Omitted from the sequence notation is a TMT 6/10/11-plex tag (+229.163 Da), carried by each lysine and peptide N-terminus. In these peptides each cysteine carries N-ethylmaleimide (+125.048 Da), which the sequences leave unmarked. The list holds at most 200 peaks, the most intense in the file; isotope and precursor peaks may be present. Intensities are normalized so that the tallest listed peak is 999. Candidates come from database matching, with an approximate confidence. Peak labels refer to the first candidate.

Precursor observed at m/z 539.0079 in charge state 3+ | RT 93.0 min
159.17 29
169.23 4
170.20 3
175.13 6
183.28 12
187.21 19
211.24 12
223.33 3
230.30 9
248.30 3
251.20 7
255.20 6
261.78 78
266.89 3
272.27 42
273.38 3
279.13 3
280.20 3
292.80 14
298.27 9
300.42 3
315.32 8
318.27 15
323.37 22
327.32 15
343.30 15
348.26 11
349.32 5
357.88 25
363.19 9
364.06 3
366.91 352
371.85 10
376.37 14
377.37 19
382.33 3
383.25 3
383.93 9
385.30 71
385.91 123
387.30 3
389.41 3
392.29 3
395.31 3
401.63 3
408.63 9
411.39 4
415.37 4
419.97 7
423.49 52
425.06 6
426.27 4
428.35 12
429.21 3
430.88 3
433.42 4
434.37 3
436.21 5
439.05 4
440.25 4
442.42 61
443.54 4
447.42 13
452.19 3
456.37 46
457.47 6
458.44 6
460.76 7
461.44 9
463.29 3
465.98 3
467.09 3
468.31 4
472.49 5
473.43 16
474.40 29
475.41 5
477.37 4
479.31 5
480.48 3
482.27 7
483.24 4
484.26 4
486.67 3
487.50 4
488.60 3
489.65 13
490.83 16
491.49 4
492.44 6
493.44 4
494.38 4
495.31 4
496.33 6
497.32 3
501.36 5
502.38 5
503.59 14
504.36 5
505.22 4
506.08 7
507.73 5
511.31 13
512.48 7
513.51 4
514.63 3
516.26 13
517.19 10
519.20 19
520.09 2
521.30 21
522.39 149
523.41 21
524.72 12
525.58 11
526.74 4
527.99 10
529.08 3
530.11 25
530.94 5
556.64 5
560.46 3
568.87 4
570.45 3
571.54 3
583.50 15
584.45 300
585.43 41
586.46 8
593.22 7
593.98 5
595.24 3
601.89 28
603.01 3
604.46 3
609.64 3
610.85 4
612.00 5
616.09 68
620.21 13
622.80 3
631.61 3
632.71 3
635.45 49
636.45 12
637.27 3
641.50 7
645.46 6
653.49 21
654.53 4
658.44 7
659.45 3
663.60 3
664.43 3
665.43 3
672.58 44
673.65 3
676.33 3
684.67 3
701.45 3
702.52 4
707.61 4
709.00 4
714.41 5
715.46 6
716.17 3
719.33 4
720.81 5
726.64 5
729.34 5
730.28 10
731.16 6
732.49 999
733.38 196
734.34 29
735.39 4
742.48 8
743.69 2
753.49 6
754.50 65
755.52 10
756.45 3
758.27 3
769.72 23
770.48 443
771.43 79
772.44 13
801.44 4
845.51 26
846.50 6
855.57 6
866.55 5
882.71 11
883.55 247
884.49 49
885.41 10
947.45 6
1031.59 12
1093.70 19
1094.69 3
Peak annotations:
y2 +PR: 272.27
y3 +L: 385.30
y4 +H: 522.39
y4²⁺: 261.78
y5 +L: 635.45
y6 +P: 732.49
y6²⁺: 366.91
y7 +L: 845.51
y7²⁺: 423.49
b2 +LI: 456.37
b3 +Q: 584.45
b4 +W: 770.48
b4²⁺: 385.91
b5 +L: 883.55
b5²⁺: 442.42
b8²⁺ +PLH: 616.09
b9²⁺ +L: 672.58
imm. W: 159.17
b2 13C: 457.47
y4 13C: 523.41
b3 13C: 585.43
y5 13C: 636.45
y6 13C: 733.38
b4 13C: 771.43
y7 13C: 846.50
b5 13C: 884.49
Candidate sequences:
1. LIQWLPLHLPR, secure
Modified residues: only the fixed ones | Mass error: +2.9 ppm | Matched intensity: 73% | Bond coverage: 8 of 10 | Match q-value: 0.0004 | Source protein: Acyl-CoA dehydrogenase family member 10 (Acad10, Q8K370) | Residues: 443-453 | Organism: Mus musculus | Observed mass: 1614.002 Da

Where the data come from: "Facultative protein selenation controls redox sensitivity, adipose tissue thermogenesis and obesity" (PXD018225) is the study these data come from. The sample analysed here came from Mus musculus. The proteins were cleaved with trypsin. Precursors were fragmented using CID; instrument: LTQ Orbitrap Velos. Fragments were measured at unit resolution, so match them within 0.5 m/z.